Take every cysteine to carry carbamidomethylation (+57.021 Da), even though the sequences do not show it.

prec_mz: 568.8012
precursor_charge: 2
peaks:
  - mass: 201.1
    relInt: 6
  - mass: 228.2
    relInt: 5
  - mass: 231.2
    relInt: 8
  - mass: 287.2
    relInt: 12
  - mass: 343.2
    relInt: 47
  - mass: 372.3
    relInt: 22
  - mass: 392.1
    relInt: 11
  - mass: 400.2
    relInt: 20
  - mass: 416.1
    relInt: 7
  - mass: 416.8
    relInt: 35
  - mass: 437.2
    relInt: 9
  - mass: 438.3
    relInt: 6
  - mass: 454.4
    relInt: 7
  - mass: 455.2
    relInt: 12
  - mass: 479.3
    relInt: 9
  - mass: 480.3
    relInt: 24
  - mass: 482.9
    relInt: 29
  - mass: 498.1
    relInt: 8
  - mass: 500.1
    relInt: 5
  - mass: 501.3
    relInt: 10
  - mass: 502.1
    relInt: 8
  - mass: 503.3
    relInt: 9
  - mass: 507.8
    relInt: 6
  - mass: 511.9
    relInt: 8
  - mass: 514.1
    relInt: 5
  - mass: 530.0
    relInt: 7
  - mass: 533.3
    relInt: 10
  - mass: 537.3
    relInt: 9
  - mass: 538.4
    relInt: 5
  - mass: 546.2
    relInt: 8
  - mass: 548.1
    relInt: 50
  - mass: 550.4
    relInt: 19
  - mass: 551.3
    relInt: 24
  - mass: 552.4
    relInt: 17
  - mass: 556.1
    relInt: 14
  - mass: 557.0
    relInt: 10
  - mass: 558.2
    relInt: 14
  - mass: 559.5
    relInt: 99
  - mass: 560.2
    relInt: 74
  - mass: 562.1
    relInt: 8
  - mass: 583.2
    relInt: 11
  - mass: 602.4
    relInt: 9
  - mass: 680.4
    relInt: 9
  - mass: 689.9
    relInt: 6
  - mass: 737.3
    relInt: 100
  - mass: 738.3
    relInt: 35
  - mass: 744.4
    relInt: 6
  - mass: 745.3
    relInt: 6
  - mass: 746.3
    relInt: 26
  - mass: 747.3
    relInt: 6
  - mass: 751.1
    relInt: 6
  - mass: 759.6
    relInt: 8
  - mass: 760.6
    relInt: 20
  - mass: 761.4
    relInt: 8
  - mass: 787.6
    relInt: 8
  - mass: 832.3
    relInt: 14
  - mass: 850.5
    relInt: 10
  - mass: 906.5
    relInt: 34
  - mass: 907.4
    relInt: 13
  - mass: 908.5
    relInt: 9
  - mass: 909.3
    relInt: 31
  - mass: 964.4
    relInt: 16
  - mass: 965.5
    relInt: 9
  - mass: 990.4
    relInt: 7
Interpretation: ATNIGQYLEK
Probability correct: 0.99
Modified residues: none | Precursor mass error: +0.4 ppm | Cleavages seen: 6 of 9 | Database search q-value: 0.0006 | Protein match: Uncharacterized protein (KP509_37G020300, A0A8T2Q720) | Position in protein: 92-101 | Precursor neutral mass: 1135.588 Da | Order not shown by the fragments: Q6-E9
Fragment assignments: 287.2 b3; 372.3 a4 or y3-NH3; 400.2 b4; 482.9 y8^2; 533.3 y9^2; 559.5 prec-H2O^2; 680.4 y5; 737.3 y6; 738.3 y6 iso1; 850.5 y7; 964.4 y8; 965.5 y8 iso1; 990.4 b9

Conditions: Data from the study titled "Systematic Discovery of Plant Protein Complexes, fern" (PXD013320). Species: Ceratopteris richardii. Conditions of this sample: run type: fraction series; material: frond extract; extract: native extract, size exclusion chromatography. The protease used was trypsin. Spectra from Orbitrap Fusion. Fragment masses are of low resolution, good to about 0.5 m/z.